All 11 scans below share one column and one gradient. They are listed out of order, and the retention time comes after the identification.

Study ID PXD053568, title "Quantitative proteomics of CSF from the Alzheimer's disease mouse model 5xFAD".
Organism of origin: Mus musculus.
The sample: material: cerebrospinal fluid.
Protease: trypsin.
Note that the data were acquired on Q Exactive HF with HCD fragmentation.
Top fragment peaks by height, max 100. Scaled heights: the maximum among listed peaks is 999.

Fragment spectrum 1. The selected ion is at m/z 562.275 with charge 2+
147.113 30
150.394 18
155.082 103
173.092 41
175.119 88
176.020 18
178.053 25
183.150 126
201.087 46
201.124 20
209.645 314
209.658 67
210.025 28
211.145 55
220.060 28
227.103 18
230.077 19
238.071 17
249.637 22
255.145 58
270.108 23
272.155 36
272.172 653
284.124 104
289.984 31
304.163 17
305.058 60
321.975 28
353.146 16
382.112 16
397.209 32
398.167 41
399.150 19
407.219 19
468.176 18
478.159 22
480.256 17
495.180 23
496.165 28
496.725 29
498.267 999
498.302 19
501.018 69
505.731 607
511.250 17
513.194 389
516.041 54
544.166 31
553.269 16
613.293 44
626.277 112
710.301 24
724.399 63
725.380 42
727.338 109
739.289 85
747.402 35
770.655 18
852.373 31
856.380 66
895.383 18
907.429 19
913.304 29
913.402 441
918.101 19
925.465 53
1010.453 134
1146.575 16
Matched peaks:
175.119 → y1
272.172 → y2
498.267 → y4
613.293 → y5
727.338 → y6
856.380 → y7
913.402 → y8
1010.453 → y9
505.731 → y9²⁺
211.145 → b2
397.209 → b4
511.250 → b5
626.277 → b6
852.373 → b8
255.145 → y2-NH3
480.256 → y4-H2O
895.383 → y8-H2O
496.725 → y9-H2O²⁺
183.150 → a2
553.269 → p-H2O²⁺
155.082 → int. PG
227.103 → int. PE
230.077 → int. ND
284.124 → int. PGE
398.167 → int. PGEN
513.194 → int. PGEND
Possible sequences:
1. LPGENDPEPR (prob. 99%)
RT: 29.3 min

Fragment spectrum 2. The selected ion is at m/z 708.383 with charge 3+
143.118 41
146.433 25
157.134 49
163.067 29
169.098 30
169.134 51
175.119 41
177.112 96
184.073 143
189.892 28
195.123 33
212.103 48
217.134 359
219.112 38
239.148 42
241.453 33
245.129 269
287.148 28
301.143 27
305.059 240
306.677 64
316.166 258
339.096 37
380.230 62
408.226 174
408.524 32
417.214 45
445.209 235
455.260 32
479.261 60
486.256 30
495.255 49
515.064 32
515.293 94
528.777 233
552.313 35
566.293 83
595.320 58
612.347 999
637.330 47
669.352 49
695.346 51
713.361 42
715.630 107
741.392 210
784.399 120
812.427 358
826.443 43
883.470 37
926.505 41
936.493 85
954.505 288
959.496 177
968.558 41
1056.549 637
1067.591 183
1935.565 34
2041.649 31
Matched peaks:
175.119 → y1
515.293 → y5
612.347 → y6
306.677 → y6²⁺
741.392 → y7
812.427 → y8
959.496 → y9
1056.549 → y10
528.777 → y10²⁺
169.098 → b2
479.261 → b6
566.293 → b7
637.330 → b8
784.399 → b9
954.505 → b11
1067.591 → b12
595.320 → y6-NH3
936.493 → b11-H2O
926.505 → a11
212.103 → int. PGG
217.134 → int. PF-CO
219.112 → int. AF
245.129 → int. PF
316.166 → int. PFA
408.226 → int. PGGPV
445.209 → int. PFAE
495.255 → int. PGGPVS
Possible sequences:
1. APGGPVSAFLGIPFAEPPVGSR (prob. 99%)
RT: 112.4 min

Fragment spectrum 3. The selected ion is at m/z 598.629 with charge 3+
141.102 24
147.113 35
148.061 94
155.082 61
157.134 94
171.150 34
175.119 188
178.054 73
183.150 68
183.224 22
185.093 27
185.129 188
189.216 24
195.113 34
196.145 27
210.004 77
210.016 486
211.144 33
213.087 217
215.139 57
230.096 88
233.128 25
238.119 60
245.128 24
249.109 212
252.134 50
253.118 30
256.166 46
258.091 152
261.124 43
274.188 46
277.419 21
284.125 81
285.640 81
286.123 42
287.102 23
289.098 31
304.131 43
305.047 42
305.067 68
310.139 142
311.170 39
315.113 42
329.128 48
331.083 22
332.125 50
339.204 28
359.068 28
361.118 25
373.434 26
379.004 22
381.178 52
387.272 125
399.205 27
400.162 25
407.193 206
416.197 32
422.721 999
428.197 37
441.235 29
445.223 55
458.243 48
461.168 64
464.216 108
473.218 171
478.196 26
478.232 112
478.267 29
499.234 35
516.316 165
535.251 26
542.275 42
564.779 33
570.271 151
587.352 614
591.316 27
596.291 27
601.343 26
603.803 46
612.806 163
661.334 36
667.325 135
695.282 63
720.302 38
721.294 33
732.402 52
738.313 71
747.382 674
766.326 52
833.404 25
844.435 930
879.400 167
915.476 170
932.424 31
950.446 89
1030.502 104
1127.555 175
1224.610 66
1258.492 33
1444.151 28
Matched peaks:
175.119 → y1
274.188 → y2
387.272 → y3
516.316 → y4
587.352 → y5
747.382 → y6
844.435 → y7
422.721 → y7²⁺
915.476 → y8
458.243 → y8²⁺
1030.502 → y9
1127.555 → y10
1224.610 → y11
612.806 → y11²⁺
661.334 → y12²⁺
185.129 → b2
256.166 → b3
416.197 → b4
473.218 → b5
570.271 → b6
667.325 → b7
879.400 → b9
950.446 → b10
603.803 → y11-H2O²⁺
932.424 → b10-H2O
157.134 → a2
445.223 → a5
542.275 → a6
155.082 → int. GP
185.093 → int. PD-CO
195.113 → int. PP
213.087 → int. PD
230.096 → int. PC[Carbamidomethyl]-CO
252.134 → int. GPP
258.091 → int. PC[Carbamidomethyl]
284.125 → int. PDA
289.098 → int. AC[Carbamidomethyl]G
310.139 → int. PPD
315.113 → int. C[Carbamidomethyl]GP
329.128 → int. APC[Carbamidomethyl]
361.118 → int. C[Carbamidomethyl]AE
381.178 → int. PPDA
407.193 → int. PPPD
478.232 → int. PPPDA
Possible sequences:
1. LAAC[Carbamidomethyl]GPPPDAPC[Carbamidomethyl]AELVR (prob. 99%)
RT: 65.8 min

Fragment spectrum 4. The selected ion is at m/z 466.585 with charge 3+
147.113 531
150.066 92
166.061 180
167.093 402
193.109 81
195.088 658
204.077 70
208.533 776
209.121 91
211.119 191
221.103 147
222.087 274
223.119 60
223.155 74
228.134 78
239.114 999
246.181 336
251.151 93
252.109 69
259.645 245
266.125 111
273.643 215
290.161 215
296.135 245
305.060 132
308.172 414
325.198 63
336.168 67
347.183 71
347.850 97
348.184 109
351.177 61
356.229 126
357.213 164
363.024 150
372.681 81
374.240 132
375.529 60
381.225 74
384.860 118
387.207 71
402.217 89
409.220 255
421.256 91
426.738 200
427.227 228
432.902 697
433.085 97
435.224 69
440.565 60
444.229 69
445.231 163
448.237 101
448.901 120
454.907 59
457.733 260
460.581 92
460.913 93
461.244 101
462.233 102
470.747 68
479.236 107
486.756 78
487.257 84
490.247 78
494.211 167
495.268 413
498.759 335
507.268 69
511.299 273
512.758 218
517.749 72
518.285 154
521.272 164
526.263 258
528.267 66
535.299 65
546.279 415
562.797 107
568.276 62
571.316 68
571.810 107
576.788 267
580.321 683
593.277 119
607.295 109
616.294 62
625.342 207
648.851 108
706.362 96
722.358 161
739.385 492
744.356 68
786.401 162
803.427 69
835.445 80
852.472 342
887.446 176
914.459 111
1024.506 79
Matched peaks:
147.113 → y1
246.181 → y2
374.240 → y3
511.299 → y4
625.342 → y5
739.385 → y6
852.472 → y7
426.738 → y7²⁺
495.268 → y8²⁺
580.321 → y10²⁺
648.851 → y11²⁺
432.902 → y11³⁺
239.114 → b2
296.135 → b3
409.220 → b4
546.279 → b5
273.643 → b5²⁺
387.207 → b7²⁺
887.446 → b8
444.229 → b8²⁺
1024.506 → b9
512.758 → b9²⁺
576.788 → b10²⁺
356.229 → y3-H2O
357.213 → y3-NH3
722.358 → y6-NH3
835.445 → y7-NH3
486.756 → y8-NH3²⁺
571.810 → y10-NH3²⁺
221.103 → b2-H2O
528.267 → b5-H2O
435.224 → b8-H2O²⁺
568.276 → b10-NH3²⁺
211.119 → a2
381.225 → a4
518.285 → a5
460.581 → p-H2O³⁺
460.913 → p-NH3³⁺
167.093 → int. HG-CO
195.088 → int. HG
223.155 → int. LH-CO
228.134 → int. LN
251.151 → int. LH
252.109 → int. NH
266.125 → int. HQ
308.172 → int. HGL
421.256 → int. GLHL
445.231 → int. HGLH
479.236 → int. HLNN
494.211 → int. NNHQ
461.244 → p-NH3³⁺ isotope
487.257 → y8-NH3²⁺ isotope
Possible sequences:
1. THGLHLNNHQVK (prob. 99%)
RT: 15.3 min

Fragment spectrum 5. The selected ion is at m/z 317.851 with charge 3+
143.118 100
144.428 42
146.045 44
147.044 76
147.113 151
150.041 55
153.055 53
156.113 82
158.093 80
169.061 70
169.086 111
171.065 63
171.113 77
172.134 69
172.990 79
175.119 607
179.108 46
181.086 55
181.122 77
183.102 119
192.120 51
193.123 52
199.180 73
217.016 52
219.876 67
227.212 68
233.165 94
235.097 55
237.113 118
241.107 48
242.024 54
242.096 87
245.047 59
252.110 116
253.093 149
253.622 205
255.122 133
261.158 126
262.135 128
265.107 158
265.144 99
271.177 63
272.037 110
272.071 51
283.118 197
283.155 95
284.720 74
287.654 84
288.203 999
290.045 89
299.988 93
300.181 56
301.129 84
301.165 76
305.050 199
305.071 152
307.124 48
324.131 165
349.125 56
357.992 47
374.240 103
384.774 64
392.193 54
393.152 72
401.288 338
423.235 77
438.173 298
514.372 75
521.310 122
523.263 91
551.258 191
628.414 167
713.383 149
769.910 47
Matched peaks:
175.119 → y1
288.203 → y2
401.288 → y3
514.372 → y4
628.414 → y5
324.131 → b3
438.173 → b4
551.258 → b5
158.093 → y1-NH3
271.177 → y2-NH3
169.061 → b2-H2O
523.263 → a5
Possible sequences:
1. ADHNLIIR (prob. 99%)
RT: 34.8 min

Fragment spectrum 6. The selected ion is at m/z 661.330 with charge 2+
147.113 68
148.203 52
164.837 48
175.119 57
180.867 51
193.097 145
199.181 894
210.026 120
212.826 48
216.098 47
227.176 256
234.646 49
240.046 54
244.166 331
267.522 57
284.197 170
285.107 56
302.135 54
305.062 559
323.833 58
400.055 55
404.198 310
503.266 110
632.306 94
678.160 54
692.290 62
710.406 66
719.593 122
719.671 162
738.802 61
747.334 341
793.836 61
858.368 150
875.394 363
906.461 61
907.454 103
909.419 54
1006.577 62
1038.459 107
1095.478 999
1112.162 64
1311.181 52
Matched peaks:
147.113 → y1
244.166 → y2
404.198 → y3
503.266 → y4
632.306 → y5
747.334 → y6
875.394 → y7
1038.459 → y8
1095.478 → y9
227.176 → b2
284.197 → b3
858.368 → y7-NH3
199.181 → a2
Possible sequences:
1. LLGYQDEVC[Carbamidomethyl]PK (prob. 99%)
RT: 56.0 min

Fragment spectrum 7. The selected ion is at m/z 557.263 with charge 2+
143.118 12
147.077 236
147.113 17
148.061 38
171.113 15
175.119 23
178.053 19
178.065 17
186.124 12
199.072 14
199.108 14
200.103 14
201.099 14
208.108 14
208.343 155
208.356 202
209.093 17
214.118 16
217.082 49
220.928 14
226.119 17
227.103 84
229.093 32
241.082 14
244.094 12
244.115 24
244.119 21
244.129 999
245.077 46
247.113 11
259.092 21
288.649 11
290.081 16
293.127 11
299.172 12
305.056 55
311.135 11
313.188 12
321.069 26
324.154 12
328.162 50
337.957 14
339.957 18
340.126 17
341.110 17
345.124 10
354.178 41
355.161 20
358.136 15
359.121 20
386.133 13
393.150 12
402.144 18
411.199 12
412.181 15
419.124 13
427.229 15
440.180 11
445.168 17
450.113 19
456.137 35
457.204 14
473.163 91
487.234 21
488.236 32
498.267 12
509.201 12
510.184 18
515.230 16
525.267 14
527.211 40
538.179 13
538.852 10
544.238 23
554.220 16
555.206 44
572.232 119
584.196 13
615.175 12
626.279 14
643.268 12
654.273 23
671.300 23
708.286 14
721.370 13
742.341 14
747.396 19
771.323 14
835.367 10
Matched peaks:
147.077 → y1
244.129 → y2
245.077 → b2
359.121 → b3
473.163 → b4
572.232 → b5
671.300 → b6
742.341 → b7
226.119 → y2-H2O
227.103 → y2-NH3
354.178 → y3-H2O
355.161 → y3-NH3
525.267 → y5-NH3
341.110 → b3-H2O
456.137 → b4-NH3
554.220 → b5-H2O
555.206 → b5-NH3
654.273 → b6-NH3
217.082 → a2
445.168 → a4
544.238 → a5
143.118 → int. VA-CO
171.113 → int. VA
186.124 → int. NV-CO
200.103 → int. AQ
201.099 → int. NN-CO
214.118 → int. NV
229.093 → int. NN
244.094 → int. EN
299.172 → int. VAQ
313.188 → int. NVV
328.162 → int. NNV
340.126 → int. ENN-H2O
358.136 → int. ENN
427.229 → int. NNVV
457.204 → int. ENNV
Possible sequences:
1. DENNVVAQPQ (prob. 99%)
RT: 29.7 min

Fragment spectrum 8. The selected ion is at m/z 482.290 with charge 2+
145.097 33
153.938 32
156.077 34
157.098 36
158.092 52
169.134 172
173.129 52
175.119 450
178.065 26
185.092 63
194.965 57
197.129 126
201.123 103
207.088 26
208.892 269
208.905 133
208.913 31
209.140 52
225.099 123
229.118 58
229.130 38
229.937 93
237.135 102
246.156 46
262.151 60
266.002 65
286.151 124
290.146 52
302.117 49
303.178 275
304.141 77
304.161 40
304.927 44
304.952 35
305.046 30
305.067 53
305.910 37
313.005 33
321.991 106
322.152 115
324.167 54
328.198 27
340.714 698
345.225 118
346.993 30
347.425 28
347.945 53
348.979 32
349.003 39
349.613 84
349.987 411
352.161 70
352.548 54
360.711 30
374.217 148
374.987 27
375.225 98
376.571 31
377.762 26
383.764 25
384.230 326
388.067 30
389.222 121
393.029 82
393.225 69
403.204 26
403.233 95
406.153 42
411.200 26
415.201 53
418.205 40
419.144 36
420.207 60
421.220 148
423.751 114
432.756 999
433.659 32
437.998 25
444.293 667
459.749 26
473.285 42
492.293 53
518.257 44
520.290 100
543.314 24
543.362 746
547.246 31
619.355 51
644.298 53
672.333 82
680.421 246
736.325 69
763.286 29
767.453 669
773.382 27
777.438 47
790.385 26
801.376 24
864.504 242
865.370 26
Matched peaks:
175.119 → y1
246.156 → y2
345.225 → y3
444.293 → y4
543.362 → y5
680.421 → y6
340.714 → y6²⁺
767.453 → y7
384.230 → y7²⁺
864.504 → y8
432.756 → y8²⁺
197.129 → b2
421.220 → b4
520.290 → b5
619.355 → b6
158.092 → y1-NH3
229.130 → y2-NH3
328.198 → y3-NH3
375.225 → y7-H2O²⁺
423.751 → y8-H2O²⁺
403.204 → b4-H2O
169.134 → a2
393.225 → a4
492.293 → a5
473.285 → p-H2O²⁺
157.098 → int. PS-CO
185.092 → int. PS
207.088 → int. SH-H2O
209.140 → int. HV-CO
225.099 → int. SH
237.135 → int. HV
304.141 → int. PSH-H2O
322.152 → int. PSH
324.167 → int. SHV
Possible sequences:
1. VPSHVVVAR (prob. 99%)
RT: 24.5 min

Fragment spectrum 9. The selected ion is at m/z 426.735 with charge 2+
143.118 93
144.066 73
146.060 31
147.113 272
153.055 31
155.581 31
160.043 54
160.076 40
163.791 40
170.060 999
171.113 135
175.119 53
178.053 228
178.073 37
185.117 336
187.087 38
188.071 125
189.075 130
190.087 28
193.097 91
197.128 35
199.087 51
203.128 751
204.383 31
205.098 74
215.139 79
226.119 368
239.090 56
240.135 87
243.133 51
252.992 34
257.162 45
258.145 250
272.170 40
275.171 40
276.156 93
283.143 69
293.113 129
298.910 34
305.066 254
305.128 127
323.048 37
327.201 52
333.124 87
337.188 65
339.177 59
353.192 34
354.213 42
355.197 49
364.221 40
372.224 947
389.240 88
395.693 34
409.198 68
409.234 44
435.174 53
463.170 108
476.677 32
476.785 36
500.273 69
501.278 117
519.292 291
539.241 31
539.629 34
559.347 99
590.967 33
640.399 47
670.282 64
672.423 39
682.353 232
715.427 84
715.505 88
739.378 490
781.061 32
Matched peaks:
147.113 → y1
275.171 → y2
372.224 → y3
519.292 → y4
682.353 → y5
739.378 → y6
171.113 → b2
257.162 → y2-H2O
258.145 → y2-NH3
354.213 → y3-H2O
355.197 → y3-NH3
143.118 → a2
Possible sequences:
1. LGYFPQK (prob. 99%)
RT: 48.4 min

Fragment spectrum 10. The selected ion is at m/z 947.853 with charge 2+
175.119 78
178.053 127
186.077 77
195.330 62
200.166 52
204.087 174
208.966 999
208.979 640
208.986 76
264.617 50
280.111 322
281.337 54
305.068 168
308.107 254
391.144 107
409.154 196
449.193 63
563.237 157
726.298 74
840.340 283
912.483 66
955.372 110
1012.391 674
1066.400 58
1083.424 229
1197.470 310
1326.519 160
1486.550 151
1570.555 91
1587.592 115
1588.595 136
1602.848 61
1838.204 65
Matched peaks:
175.119 → y1
449.193 → y3
563.237 → y4
726.298 → y5
840.340 → y6
955.372 → y7
1012.391 → y8
1083.424 → y9
1197.470 → y10
1326.519 → y11
1486.550 → y12
1587.592 → y13
308.107 → b2
409.154 → b3
1066.400 → y9-NH3
1570.555 → y13-NH3
391.144 → b3-H2O
280.111 → a2
1588.595 → y13 isotope
Possible sequences:
1. C[Carbamidomethyl]FTC[Carbamidomethyl]ENAGDNYNC[Carbamidomethyl]NR (prob. 99%)
RT: 34.0 min

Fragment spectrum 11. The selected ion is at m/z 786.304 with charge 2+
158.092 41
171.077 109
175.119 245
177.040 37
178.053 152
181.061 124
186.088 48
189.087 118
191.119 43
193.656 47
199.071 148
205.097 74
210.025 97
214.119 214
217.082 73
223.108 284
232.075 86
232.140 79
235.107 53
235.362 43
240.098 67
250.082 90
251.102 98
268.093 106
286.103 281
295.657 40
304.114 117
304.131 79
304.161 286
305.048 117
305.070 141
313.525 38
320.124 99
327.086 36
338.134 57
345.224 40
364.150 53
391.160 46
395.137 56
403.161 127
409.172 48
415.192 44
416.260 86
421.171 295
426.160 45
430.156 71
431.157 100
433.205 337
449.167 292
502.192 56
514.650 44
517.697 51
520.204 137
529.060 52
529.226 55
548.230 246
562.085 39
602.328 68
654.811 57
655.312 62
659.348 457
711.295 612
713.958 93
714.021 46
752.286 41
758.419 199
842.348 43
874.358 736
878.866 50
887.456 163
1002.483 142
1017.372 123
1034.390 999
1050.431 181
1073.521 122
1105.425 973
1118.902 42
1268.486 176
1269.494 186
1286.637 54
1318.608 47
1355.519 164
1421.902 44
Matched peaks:
175.119 → y1
304.161 → y2
433.205 → y3
548.230 → y4
711.295 → y5
874.358 → y6
1034.390 → y7
517.697 → y7²⁺
1105.425 → y8
1268.486 → y9
1355.519 → y10
217.082 → b2
304.114 → b3
158.092 → y1-NH3
415.192 → y3-H2O
199.071 → b2-H2O
286.103 → b3-H2O
449.167 → b4-H2O
520.204 → b5-H2O
189.087 → a2
223.108 → int. SY-CO
232.075 → int. AC[Carbamidomethyl]
235.107 → int. YA
251.102 → int. SY
320.124 → int. SSY-H2O
338.134 → int. SSY
395.137 → int. YAC[Carbamidomethyl]
409.172 → int. SSYA
1269.494 → y9 isotope
Possible sequences:
1. ESSYAC[Carbamidomethyl]YYDEER (prob. 99%)
RT: 44.8 min